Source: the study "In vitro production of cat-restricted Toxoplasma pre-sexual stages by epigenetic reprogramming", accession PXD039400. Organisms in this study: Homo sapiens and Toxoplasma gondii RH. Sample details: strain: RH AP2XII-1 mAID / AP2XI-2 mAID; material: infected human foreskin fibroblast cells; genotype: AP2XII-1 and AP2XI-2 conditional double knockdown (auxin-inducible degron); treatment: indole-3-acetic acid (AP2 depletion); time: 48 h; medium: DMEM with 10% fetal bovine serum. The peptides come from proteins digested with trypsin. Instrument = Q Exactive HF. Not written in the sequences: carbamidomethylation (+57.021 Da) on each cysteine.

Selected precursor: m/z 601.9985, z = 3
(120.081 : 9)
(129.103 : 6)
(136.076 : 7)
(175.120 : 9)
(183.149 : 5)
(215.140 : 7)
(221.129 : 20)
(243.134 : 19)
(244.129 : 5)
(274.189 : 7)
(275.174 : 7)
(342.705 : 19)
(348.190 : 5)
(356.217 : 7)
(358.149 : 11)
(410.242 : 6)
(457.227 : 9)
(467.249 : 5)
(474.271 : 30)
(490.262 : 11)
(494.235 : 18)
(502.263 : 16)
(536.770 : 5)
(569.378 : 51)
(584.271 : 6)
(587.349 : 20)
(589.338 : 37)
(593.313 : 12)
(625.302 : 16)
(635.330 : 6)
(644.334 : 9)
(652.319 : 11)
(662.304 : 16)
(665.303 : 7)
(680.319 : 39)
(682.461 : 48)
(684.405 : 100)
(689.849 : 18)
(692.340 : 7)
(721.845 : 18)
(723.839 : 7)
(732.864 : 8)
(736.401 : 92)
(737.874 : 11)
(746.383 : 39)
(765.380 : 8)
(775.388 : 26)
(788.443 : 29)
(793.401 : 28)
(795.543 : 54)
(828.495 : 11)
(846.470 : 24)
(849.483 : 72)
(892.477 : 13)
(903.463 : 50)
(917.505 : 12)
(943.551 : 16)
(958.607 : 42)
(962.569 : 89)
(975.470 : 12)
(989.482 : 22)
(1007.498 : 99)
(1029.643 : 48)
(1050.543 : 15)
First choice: ENLHWLVDIPLAQQK, 0.99
Monoisotopic mass: 1802.9679 Da
Precursor mass error: +3.2 ppm
Intensity explained: 31%
Bond coverage: 9 of 14
Measured neutral mass: 1802.974 Da
Ion assignments: 684.405 (y6) | 1007.498 (b8) | 680.319 (b5) | 474.271 (y4) | 793.401 (b6) | 775.388 (b6-H2O) | 989.482 (b8-H2O) | 587.349 (y5) | 342.705 (y6²⁺) | 494.235 (b4) | 662.304 (b5-H2O) | 892.477 (b7) | 652.319 (a5) | 275.174 (y2) | 410.242 (internal-PLAQ) | 129.103 (y1-H2O)
Further peaks fit a co-eluting peptide: TAAYLIPLLAR [z=2] - 175.120 (y1) | 244.129 (b3) | 569.378 (y5) | 682.461 (y6) | 795.543 (y7) | 958.607 (y8) | 1029.643 (y9)